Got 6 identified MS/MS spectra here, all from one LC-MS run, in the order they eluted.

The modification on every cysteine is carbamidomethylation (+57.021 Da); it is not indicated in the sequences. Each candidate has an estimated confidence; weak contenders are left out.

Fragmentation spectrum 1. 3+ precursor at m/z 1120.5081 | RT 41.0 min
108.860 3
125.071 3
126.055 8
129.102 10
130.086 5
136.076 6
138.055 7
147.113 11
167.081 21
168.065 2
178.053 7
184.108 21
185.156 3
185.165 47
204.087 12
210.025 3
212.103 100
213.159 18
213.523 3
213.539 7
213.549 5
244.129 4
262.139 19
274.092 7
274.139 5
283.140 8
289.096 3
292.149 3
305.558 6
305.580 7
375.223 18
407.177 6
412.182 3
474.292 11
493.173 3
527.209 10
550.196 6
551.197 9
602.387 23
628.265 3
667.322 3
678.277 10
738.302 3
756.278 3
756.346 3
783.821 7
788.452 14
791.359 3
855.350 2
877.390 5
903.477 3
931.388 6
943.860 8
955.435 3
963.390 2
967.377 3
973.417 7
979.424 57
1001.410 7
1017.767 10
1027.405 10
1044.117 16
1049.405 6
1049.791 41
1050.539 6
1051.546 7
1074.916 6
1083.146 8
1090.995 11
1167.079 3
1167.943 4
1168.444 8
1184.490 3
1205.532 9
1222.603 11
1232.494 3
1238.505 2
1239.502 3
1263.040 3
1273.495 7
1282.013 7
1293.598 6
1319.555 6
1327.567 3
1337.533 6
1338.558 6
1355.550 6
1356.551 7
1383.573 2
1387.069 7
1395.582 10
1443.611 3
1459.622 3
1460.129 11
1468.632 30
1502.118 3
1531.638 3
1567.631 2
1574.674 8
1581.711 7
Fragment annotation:
m/z 147.113: y1 +K
m/z 262.139: y2 +D
m/z 375.223: y3 +I
m/z 474.292: y4 +V
m/z 602.387: y5 +K
m/z 788.452: y7 +AD
m/z 903.477: y8 +D
m/z 1050.539: y9 +F
m/z 1222.603: y11 +GD
m/z 1581.711: y14 +ACQ
m/z 791.359: y14^2+
m/z 877.390: y16^2+ +GD
m/z 955.435: y18^2+ +GV
m/z 1090.995: y20^2+ +RD
m/z 1205.532: y22^2+ +ND
m/z 1263.040: y23^2+ +D
m/z 1327.567: y24^2+ +E
m/z 1468.632: y27^2+ +PGQ
m/z 1049.791: y29^3+ +PN
m/z 213.159: b2 +LV
m/z 1443.611: b27^2+
m/z 129.102: y1-18
m/z 130.086: y1-17
m/z 244.129: y2-18
m/z 667.322: y12-17^2+
m/z 1459.622: y27-18^2+
m/z 1460.129: y27-17^2+
m/z 185.165: a2
m/z 283.140: internal PGQ
m/z 412.182: internal PGQE
m/z 527.209: internal PGQED
m/z 1051.546: y9 iso1
Rank 1: LVPNPGQEDNDRDGVGDACQGDFDADKVIDK
P(correct): 0.99
Lower-ranked matches: nothing close
Molecular formula: C138H215N41O55S; Theoretical neutral mass: 3358.5008 Da; Precursor mass error: +0.5 ppm; Bond coverage: 18 of 30; Order taken from the database: L1-V2, P3-N4, P5-Q7, N10-D11, R12-D13, G14-V15, G16-D17, A18-Q20, G21-D22, A25-D26

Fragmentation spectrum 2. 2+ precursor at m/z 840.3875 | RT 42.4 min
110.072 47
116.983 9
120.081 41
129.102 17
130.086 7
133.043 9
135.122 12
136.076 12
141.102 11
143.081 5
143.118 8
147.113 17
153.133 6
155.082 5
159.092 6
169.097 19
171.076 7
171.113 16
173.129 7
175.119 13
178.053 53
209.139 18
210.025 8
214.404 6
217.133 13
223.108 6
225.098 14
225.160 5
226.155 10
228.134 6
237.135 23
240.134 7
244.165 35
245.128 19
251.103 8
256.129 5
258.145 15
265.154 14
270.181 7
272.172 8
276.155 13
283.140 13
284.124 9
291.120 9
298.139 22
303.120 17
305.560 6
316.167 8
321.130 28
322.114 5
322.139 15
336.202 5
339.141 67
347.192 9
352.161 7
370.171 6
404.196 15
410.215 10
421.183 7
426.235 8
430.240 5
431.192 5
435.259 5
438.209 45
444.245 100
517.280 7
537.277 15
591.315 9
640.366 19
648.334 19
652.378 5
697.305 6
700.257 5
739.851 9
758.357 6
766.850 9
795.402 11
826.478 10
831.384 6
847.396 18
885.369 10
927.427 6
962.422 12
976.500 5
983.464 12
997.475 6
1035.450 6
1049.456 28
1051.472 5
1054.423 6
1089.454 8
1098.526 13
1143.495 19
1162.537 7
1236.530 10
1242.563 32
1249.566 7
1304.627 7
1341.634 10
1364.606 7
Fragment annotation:
m/z 147.113: y1 +K
m/z 276.155: y2 +E
m/z 347.192: y3 +A
m/z 444.245: y4 +P
m/z 591.315: y5 +F
m/z 648.334: y6 +G
m/z 795.402: y7 +F
m/z 983.464: y9 +GM
m/z 1143.495: y10 +C
m/z 1242.563: y11 +V
m/z 1341.634: y12 +V
m/z 739.851: y13^2+ +H
m/z 339.141: b3 +NSH
m/z 438.209: b4 +V
m/z 537.277: b5 +V
m/z 697.305: b6 +C
m/z 885.369: b8 +GM
m/z 1089.454: b10 +FG
m/z 1236.530: b11 +F
m/z 129.102: y1-18
m/z 130.086: y1-17
m/z 258.145: y2-18
m/z 426.235: y4-18
m/z 321.130: b3-18
m/z 322.114: b3-17
m/z 421.183: b4-17
m/z 410.215: a4
m/z 831.384: prec-18^2+
m/z 141.102: internal PA-28
m/z 169.097: internal PA
m/z 209.139: internal HV-28
m/z 217.133: internal FP-28
m/z 225.098: internal SH
m/z 237.135: internal HV
m/z 245.128: internal FP
m/z 298.139: internal PAE
m/z 316.167: internal FPA
m/z 336.202: internal HVV
m/z 352.161: internal FGF
m/z 110.072: imm H
m/z 120.081: imm F
m/z 133.043: imm C(cam)
Rank 1: NSHVVCGMFGFPAEK
P(correct): 0.99
Lower-ranked matches: nothing close
Molecular formula: C74H110N20O21S2; Theoretical neutral mass: 1678.7596 Da; Precursor mass error: +0.5 ppm; Bond coverage: 12 of 14; Protein match: Lysyl oxidase homolog 2 (Loxl2, P58022); Protein's organism: Mus musculus; Order taken from the database: N1-S2, G7-M8

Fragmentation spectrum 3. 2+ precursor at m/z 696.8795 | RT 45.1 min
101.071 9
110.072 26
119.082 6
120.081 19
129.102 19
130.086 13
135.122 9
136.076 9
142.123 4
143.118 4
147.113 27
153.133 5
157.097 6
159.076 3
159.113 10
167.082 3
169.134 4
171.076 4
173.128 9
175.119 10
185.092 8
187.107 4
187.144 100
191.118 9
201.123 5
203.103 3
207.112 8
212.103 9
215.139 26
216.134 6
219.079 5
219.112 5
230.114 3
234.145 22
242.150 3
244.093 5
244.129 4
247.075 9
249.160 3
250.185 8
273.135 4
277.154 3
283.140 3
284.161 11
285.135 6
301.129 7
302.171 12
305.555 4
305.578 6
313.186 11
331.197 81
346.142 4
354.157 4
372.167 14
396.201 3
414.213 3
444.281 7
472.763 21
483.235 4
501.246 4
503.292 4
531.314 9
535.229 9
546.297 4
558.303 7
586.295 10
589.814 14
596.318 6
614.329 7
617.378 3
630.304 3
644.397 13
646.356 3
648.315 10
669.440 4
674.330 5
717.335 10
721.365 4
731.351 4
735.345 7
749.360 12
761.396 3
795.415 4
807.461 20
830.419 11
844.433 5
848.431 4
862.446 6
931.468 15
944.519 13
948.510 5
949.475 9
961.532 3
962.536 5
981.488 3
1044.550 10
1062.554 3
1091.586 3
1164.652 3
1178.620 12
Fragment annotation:
m/z 147.113: y1 +K
m/z 234.145: y2 +S
m/z 331.197: y3 +P
m/z 444.281: y4 +L
m/z 531.314: y5 +S
m/z 644.397: y6 +L
m/z 807.461: y7 +Y
m/z 944.519: y8 +H
m/z 472.763: y8^2+
m/z 1091.586: y9 +F
m/z 546.297: y9^2+
m/z 1178.620: y10 +S
m/z 589.814: y10^2+
m/z 646.356: y11^2+ +I
m/z 215.139: b2 +TI
m/z 302.171: b3 +S
m/z 586.295: b5 +FH
m/z 749.360: b6 +Y
m/z 862.446: b7 +L
m/z 949.475: b8 +S
m/z 1062.554: b9 +L
m/z 129.102: y1-18
m/z 130.086: y1-17
m/z 216.134: y2-18
m/z 313.186: y3-18
m/z 284.161: b3-18
m/z 731.351: b6-18
m/z 844.433: b7-18
m/z 931.468: b8-18
m/z 1044.550: b9-18
m/z 187.144: a2
m/z 558.303: a5
m/z 721.365: a6
m/z 157.097: internal PS-28
m/z 167.082: internal PS-18
m/z 173.128: internal IS-28
m/z 185.092: internal PS
m/z 201.123: internal IS
m/z 249.160: internal YL-28
m/z 273.135: internal HY-28
m/z 277.154: internal YL
m/z 285.135: internal FH
m/z 301.129: internal HY
m/z 354.157: internal SFH-18
m/z 372.167: internal SFH
m/z 414.213: internal HYL
m/z 501.246: internal HYLS
m/z 535.229: internal SFHY
m/z 110.072: imm H
m/z 120.081: imm F
m/z 136.076: imm Y
Rank 1: TISFHYLSLPSK
P(correct): 0.99
Lower-ranked matches: nothing close
Molecular formula: C66H101N15O18; Theoretical neutral mass: 1391.7449 Da; Precursor mass error: -0.3 ppm; Bond coverage: 11 of 11; Protein match: Fibulin-7 (Fbln7, Q501P1); Protein's organism: Mus musculus; Order taken from the database: none

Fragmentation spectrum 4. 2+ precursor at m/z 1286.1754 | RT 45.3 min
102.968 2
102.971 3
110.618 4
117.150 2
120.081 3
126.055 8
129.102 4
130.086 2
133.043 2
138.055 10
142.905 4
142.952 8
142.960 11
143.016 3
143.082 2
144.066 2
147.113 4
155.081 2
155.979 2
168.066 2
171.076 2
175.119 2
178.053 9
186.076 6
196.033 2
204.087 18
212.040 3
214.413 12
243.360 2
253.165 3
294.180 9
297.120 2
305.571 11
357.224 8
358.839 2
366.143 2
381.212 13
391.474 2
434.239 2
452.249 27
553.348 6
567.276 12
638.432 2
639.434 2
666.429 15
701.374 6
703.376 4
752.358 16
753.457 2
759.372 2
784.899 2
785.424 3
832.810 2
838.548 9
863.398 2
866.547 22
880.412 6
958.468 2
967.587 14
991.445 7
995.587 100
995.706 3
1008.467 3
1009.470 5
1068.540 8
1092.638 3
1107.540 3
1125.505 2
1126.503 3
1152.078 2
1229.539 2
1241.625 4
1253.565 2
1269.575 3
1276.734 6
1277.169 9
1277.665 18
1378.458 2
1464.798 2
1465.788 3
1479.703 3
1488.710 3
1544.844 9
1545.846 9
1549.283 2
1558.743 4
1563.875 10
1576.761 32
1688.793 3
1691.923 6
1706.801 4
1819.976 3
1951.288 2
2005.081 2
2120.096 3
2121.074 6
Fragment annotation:
m/z 147.113: y1 +K
m/z 294.180: y2 +F
m/z 381.212: y3 +S
m/z 452.249: y4 +A
m/z 567.276: y5 +D
m/z 752.358: y7 +GQ
m/z 880.412: y8 +Q
m/z 1008.467: y9 +Q
m/z 1107.540: y10 +V
m/z 1479.703: y14
m/z 1576.761: y15 +P
m/z 357.224: b3 +LRS
m/z 553.348: b5 +PV
m/z 666.429: b6 +I
m/z 753.457: b7 +S
m/z 866.547: b8 +I
m/z 995.587: b9 +E
m/z 1092.638: b10 +P
m/z 1276.734: b12 +PS
m/z 1464.798: b14 +ST
m/z 1563.875: b15 +V
m/z 1691.923: b16 +Q
m/z 1819.976: b17 +Q
m/z 2005.081: b19 +GQ
m/z 2120.096: b20 +D
m/z 129.102: y1-18
m/z 130.086: y1-17
m/z 434.239: y4-18
m/z 863.398: y8-17
m/z 991.445: y9-17
m/z 1558.743: y15-18
m/z 1688.793: y16-17
m/z 253.165: b2-17
m/z 1545.846: b15-18
m/z 638.432: a6
m/z 838.548: a8
m/z 967.587: a9
m/z 1277.169: prec-18^2+
m/z 1277.665: prec-17^2+
m/z 120.081: imm F
m/z 1465.788: b14 iso1
m/z 2121.074: b20 iso1
Rank 1: LRSPVISIEPPSSTVQQGQDASFK
P(correct): 0.99
Lower-ranked matches: nothing close
Molecular formula: C112H183N31O38; Theoretical neutral mass: 2570.3340 Da; Precursor mass error: +0.9 ppm; Bond coverage: 17 of 23; Protein match: Basement membrane-specific heparan sulfate proteoglycan core protein (Hspg2, Q05793); Protein's organism: Mus musculus; Order taken from the database: L1-S3, P4-V5, P11-S12, S13-T14, G18-Q19

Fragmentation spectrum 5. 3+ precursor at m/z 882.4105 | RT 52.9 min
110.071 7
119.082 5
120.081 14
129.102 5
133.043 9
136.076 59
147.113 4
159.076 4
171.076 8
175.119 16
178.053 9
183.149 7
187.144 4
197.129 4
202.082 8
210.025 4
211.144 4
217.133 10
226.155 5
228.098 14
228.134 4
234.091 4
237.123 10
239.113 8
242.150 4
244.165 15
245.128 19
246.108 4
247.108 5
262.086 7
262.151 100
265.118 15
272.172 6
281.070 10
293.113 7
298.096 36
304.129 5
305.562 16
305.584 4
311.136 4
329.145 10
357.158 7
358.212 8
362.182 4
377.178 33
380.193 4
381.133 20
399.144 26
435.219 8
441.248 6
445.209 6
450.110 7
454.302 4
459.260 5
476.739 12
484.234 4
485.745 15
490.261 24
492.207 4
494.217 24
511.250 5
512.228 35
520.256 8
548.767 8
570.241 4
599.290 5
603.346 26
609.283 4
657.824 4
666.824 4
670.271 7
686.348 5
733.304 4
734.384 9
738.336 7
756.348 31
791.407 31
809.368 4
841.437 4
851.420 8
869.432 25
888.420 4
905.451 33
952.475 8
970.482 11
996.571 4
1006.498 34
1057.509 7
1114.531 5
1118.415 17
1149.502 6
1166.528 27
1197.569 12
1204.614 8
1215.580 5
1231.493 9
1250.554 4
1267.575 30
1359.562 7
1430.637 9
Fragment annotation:
m/z 175.119: y1 +R
m/z 262.151: y2 +S
m/z 377.178: y3 +D
m/z 490.261: y4 +L
m/z 603.346: y5 +L
m/z 734.384: y6 +M
m/z 791.407: y7 +G
m/z 905.451: y8 +N
m/z 1006.498: y9 +T
m/z 1166.528: y10 +C
m/z 1267.575: y11 +T
m/z 1430.637: y12 +Y
m/z 298.096: b2 +CH
m/z 399.144: b3 +T
m/z 512.228: b4 +L
m/z 609.283: b5 +P
m/z 756.348: b6 +F
m/z 869.432: b7 +I
m/z 435.219: b7^2+
m/z 970.482: b8 +T
m/z 485.745: b8^2+
m/z 1057.509: b9 +S
m/z 1114.531: b10 +G
m/z 1215.580: b11 +T
m/z 237.123: y4-17^2+
m/z 888.420: y8-17
m/z 1149.502: y10-17
m/z 1250.554: y11-17
m/z 381.133: b3-18
m/z 494.217: b4-18
m/z 738.336: b6-18
m/z 851.420: b7-18
m/z 952.475: b8-18
m/z 476.739: b8-18^2+
m/z 520.256: b9-18^2+
m/z 548.767: b10-18^2+
m/z 1197.569: b11-18
m/z 599.290: b11-18^2+
m/z 133.043: a1
m/z 484.234: a4
m/z 841.437: a7
m/z 159.076: internal GT
m/z 183.149: internal LP-28
m/z 211.144: internal LP
m/z 217.133: internal PF-28
m/z 228.098: internal TSG-18
m/z 234.091: internal TC-28
m/z 239.113: internal HT
m/z 245.128: internal PF
m/z 246.108: internal TSG
m/z 247.108: internal TY-18
m/z 262.086: internal TC
m/z 265.118: internal TY
m/z 358.212: internal LPF
m/z 459.260: internal TLPF
m/z 110.071: imm H
m/z 120.081: imm F
m/z 136.076: imm Y
Rank 1: CHTLPFITSGTYTCTNGMLLDSR
P(correct): 0.99
Lower-ranked matches: nothing close
Molecular formula: C112H177N31O37S3; Theoretical neutral mass: 2644.2084 Da; Precursor mass error: +0.5 ppm; Bond coverage: 21 of 22; Protein match: Sushi repeat-containing protein SRPX2 (Srpx2, Q8R054); Protein's organism: Mus musculus; Order taken from the database: C1-H2

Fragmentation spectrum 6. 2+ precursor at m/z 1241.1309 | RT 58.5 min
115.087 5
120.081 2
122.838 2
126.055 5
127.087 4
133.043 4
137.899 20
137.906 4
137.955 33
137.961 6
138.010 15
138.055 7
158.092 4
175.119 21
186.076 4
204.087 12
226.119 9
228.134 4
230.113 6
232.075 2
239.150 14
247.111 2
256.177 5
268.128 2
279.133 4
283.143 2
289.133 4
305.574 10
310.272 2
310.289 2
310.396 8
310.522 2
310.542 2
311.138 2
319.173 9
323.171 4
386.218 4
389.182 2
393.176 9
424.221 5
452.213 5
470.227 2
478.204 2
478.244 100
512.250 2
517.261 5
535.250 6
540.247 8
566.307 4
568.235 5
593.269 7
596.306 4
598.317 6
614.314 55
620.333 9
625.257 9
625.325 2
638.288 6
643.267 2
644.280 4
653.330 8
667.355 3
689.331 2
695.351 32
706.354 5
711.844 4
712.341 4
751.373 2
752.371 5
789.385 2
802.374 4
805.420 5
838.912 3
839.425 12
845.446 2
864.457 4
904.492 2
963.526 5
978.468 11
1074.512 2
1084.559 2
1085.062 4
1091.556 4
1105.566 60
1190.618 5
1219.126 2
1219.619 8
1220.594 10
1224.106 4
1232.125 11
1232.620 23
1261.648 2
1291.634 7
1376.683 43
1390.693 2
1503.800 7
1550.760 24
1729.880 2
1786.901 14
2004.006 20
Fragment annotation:
m/z 175.119: y1 +R
m/z 478.244: y4 +TAM
m/z 593.269: y5 +D
m/z 706.354: y6 +L
m/z 805.420: y7 +V
m/z 904.492: y8 +V
m/z 1105.566: y10 +SN
m/z 1220.594: y11 +D
m/z 1291.634: y12 +A
m/z 1390.693: y13 +V
m/z 1729.880: y16 +PEL
m/z 1786.901: y17 +G
m/z 256.177: b2 +VR
m/z 566.307: b4 +FY
m/z 695.351: b5 +E
m/z 752.371: b6 +G
m/z 978.468: b8 +PE
m/z 1091.556: b9 +L
m/z 1190.618: b10 +V
m/z 1261.648: b11 +A
m/z 1376.683: b12 +D
m/z 789.385: b14^2+ +SN
m/z 838.912: b15^2+ +V
m/z 2004.006: b18 +VLD
m/z 158.092: y1-17
m/z 289.133: y2-17
m/z 689.331: y6-17
m/z 239.150: b2-17
m/z 386.218: b3-17
m/z 667.355: a5
m/z 1232.125: prec-18^2+
m/z 1232.620: prec-17^2+
m/z 283.143: internal FY-28
m/z 311.138: internal FY
m/z 625.325: internal PELVAD
m/z 120.081: imm F
Rank 1: VRFYEGPELVADSNVVLDTAMR
P(correct): 0.99
Lower-ranked matches: nothing close
Molecular formula: C109H173N29O35S; Theoretical neutral mass: 2480.2370 Da; Precursor mass error: +4.1 ppm; Bond coverage: 15 of 21; Protein match: Cartilage oligomeric matrix protein (Comp, Q9R0G6); Protein's organism: Mus musculus; Order taken from the database: V1-R2, F3-Y4, P7-E8, S13-N14, T19-M21

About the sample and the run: Sample: Mus musculus. Bone/cartilage: DTT/IAA, 4 M GuHCl, trypsin; plasma and cryomilled skin: urea/SDS extraction, methanol/chloroform precipitation, trypsin; C18 SPE. Nano-LC (50 cm EASY-Spray, 60 min gradient) on Orbitrap Fusion Lumos or Q Exactive HF. Conditions of this sample: treatment: pulsed SILAC heavy lysine diet. The proteins had been digested by trypsin. Fragmentation used: HCD.